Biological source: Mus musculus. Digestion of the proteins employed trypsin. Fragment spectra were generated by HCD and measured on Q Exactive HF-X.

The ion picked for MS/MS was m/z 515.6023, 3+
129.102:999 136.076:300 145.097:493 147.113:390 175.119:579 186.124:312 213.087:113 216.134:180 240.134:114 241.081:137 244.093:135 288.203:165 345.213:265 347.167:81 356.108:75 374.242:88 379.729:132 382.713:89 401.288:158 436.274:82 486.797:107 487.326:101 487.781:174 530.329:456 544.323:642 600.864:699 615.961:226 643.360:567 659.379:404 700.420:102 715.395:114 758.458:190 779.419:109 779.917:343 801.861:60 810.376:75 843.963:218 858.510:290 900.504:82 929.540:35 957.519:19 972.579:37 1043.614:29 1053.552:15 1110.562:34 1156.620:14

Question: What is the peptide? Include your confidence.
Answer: EEDQATLVEQVKR
Confidence in the match: near certain, 99%

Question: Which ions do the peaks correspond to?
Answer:
175.119	y1
659.379	y5
758.458	y6
379.729	y6++
436.274	y7++
972.579	y8
486.797	y8++
1043.614	y9
241.081	b2-H2O
356.108	b3-H2O
Probably mixed in: TAGSQVINLK [z=2] - y1 147.113, y3 374.242, y4 487.326, y8 858.510, y9 929.540